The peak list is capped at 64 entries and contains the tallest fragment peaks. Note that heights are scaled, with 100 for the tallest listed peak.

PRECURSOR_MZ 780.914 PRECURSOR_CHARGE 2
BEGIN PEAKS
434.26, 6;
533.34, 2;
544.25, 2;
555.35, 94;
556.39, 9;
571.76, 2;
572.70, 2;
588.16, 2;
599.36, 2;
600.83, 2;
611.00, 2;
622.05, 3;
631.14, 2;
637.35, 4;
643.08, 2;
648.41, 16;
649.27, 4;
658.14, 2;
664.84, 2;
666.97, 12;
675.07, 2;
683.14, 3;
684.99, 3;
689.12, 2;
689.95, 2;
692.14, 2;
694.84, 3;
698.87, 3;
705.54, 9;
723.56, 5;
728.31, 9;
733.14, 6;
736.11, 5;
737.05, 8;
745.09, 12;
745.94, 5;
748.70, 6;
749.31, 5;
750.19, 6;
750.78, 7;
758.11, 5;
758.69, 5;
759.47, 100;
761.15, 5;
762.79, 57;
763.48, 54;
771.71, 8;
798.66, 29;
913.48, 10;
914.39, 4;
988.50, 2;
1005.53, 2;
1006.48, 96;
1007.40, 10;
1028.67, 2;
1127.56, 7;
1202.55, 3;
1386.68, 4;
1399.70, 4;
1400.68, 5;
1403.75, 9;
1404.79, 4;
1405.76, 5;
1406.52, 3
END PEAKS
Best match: [TMTpro]-EVDDQDPVALR
Est. probability: 99%
Modified residues: a TMTpro tag on the N-terminus
Explained intensity: 46%
Bonds covered: 7 of 10
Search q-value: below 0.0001
Species: Streptomyces formicae
Neutral mass: 1559.813 Da
Residues the ladder does not order: Q5-D6, P7-V8, A9-L10
Peak assignments:
y5: 555.35
y8 +DQD: 913.48
y10 +VD: 1127.56
b1 +[TMTpro]-E: 434.26
b2 +V: 533.34
b3 +D: 648.41
b4 +D: 763.48
b6 +QD: 1006.48
b8 +PV: 1202.55
b10 +AL: 1386.68
b6-18: 988.50
precursor-18^2: 771.71
y5+i: 556.39
b3+i: 649.27
y8+i: 914.39
b6+i: 1007.40

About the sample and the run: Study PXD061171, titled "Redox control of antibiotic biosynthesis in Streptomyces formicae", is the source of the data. Species sampled: Streptomyces formicae. The sample: material: whole-cell biomass; medium: SFM agar; time: 5 days growth. Protein cleavage by trypsin. The instrument in this experiment was Orbitrap Eclipse; ions were fragmented by CID. Fragment tolerance: 0.5 m/z.